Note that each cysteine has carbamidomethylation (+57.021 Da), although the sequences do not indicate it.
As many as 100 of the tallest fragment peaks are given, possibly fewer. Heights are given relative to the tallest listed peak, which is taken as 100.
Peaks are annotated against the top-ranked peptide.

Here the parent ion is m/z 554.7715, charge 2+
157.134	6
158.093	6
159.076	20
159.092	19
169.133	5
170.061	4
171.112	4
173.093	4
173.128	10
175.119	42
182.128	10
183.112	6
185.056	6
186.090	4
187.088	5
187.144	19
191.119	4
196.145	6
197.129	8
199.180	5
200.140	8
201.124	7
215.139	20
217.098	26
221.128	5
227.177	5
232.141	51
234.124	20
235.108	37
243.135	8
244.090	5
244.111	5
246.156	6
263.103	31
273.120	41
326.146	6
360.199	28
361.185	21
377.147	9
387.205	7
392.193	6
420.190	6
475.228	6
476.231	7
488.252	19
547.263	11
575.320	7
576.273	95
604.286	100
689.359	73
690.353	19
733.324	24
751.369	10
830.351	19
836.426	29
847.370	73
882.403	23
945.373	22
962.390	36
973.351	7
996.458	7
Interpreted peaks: y1 at 175.119, y2 at 246.156, y3 at 360.199, y4 at 475.228, y5 at 576.273, y6 at 689.359, y7 at 836.426, b2 at 159.076, b3 at 273.120, b4 at 420.190, y1-NH3 at 158.093, a4 at 392.193
Proposed peptides:
  TGNFITDNAR [0.99]
Modifications: none | Chemical formula: C46H73N15O17 | Calculated mass: 1107.5309 Da | Precursor mass error: -2.2 ppm | Intensity explained: 32% | Bonds covered: 8 of 9 | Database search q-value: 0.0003 | Source protein: protein-disulfide reductase (THAPSDRAFT_25128, B8LCI0) | Location: 129-138 | Residues whose order the peaks leave open: T1-G2

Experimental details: Sample details: organism: Thalassiosira pseudonana; strain: CCMP1335; material: whole cells; treatment: cobalt added (no zinc); time: log phase; medium: EDTA-buffered trace metal seawater medium. Protein cleavage by trypsin. These spectra were measured on Q Exactive.